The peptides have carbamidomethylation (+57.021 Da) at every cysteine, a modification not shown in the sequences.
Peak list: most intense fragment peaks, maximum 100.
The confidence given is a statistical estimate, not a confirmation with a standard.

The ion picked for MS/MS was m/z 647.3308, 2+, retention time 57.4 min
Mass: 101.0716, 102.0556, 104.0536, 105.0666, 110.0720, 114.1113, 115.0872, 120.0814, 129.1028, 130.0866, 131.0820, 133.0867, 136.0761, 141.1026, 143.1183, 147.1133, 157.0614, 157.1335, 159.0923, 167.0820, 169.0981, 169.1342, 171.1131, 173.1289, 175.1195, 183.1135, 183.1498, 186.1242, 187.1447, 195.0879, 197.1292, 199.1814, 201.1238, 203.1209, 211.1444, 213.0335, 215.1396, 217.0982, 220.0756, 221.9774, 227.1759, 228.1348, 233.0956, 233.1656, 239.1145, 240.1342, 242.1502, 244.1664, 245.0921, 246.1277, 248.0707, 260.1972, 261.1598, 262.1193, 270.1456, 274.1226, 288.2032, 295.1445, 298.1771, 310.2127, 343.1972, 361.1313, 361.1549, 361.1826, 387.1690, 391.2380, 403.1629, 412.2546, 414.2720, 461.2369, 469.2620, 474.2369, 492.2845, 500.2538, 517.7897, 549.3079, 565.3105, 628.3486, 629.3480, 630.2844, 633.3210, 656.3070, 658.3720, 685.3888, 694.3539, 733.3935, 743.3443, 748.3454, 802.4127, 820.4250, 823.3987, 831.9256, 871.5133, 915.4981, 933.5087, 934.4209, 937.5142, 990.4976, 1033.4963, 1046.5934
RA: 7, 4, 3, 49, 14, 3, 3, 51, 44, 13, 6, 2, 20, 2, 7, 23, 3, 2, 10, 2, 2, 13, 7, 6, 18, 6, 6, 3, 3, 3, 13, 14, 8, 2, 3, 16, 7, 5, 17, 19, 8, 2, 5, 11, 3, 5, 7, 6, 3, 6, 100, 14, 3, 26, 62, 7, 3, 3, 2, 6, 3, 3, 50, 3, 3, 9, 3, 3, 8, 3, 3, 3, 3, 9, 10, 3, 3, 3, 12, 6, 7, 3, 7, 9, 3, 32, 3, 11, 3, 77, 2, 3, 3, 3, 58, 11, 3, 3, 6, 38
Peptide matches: {"SCLLSSPGTMLK": "firm, 99%"}
Theoretical neutral mass: 1292.6468 Da | Error: +0.2 ppm | Share of listed intensity explained: 44% | Backbone bonds with an ion: 9 of 11 | Protein's organism: Homo sapiens | Order not fixed by the main ion series: S1-C2, S6-P7
Fragment ions: 147.1133 [y1], 260.1972 [y2], 391.2380 [y3], 492.2845 [y4], 549.3079 [y5], 733.3935 [y7], 820.4250 [y8], 933.5087 [y9], 1046.5934 [y10], 248.0707 [b2], 361.1549 [b3], 474.2369 [b4], 129.1028 [y1-H2O], 130.0866 [y1-NH3], 628.3486 [y6-H2O], 802.4127 [y8-H2O], 915.4981 [y9-H2O], 220.0756 [a2], 387.1690 [int. PGTM], 500.2538 [int. PGTML], 104.0536 [imm. M]

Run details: The biological material was derived from Homo sapiens. The sample: material: kidney tissue; method: LC-MS/MS, Q Exactive HF. Digestion was done with trypsin. Precursor fragmentation: HCD.